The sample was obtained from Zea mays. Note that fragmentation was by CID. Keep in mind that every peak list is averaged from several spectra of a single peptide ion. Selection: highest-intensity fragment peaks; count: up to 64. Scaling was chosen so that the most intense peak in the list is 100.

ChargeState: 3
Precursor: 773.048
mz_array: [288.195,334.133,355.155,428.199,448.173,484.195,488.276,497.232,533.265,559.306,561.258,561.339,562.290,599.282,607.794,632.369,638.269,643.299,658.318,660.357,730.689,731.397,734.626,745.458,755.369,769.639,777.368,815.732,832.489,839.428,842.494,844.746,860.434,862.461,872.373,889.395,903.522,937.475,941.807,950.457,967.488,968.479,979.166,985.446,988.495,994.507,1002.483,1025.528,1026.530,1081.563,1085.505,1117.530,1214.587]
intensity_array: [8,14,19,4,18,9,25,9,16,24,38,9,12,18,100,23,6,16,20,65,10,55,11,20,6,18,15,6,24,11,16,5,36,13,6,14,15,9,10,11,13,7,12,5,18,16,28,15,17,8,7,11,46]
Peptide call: DAFNIVNDLTPEQEATAAELR (0.99)
PTMs: none; Elemental formula: C99H157N27O37; Bonds covered: 14 of 20; Residues the ladder does not order: D1-F3, V6-D8, A18-E19, L20-R21
Assignments:
ion	m/z
y2	288.195
b3	334.133
internal PEQ	355.155
b4	448.173
internal PEQE	484.195
y4	488.276
a5	533.265
y5	559.306
b5	561.258
y11-NH3 2+	599.282
y11 2+	607.794
b6-NH3	643.299
y12 2+	658.318
y6	660.357
y7	731.397
y8	860.434
b8-NH3	872.373
b8	889.395
b9-NH3	985.446
y9	988.495
b9	1002.483
b10-H2O	1085.505
y10	1117.530
y11	1214.587